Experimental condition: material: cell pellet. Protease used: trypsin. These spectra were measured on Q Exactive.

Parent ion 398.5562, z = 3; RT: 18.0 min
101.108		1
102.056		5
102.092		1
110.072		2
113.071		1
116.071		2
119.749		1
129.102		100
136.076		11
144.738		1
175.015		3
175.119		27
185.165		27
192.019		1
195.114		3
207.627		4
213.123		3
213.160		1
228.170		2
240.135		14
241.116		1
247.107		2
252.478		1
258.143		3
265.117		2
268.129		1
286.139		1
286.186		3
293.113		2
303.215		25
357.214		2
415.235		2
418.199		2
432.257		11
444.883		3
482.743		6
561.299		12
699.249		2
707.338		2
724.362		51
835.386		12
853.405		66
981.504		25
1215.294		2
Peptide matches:
1) LVKEYEEKR (0.99)
Calculated monoisotopic mass: 1192.6452 Da; Mass error: +1.3 ppm; Bond coverage: 7 of 8; Neutral mass: 1192.647 Da; Residues whose order the peaks leave open: L1-V2
What each peak is:
* 853.405 = y6
* 724.362 = y5
* 185.165 = a2
* 175.119 = y1
* 303.215 = y2
* 981.504 = y7
* 240.135 = internal KE-H2O
* 561.299 = y4
* 136.076 = imm Y
* 432.257 = y3
* 482.743 = y7-NH3^2
* 102.056 = imm E
* 207.627 = y3-H2O^2
* 258.143 = internal KE
* 286.186 = y2-NH3
* 228.170 = internal VK
* 265.117 = internal EY-CO
* 707.338 = y5-NH3
* 418.199 = y6-H2O^2
* 293.113 = internal EY
* 357.214 = internal VKE
* 415.235 = y3-NH3
* 213.160 = b2
* 101.108 = imm K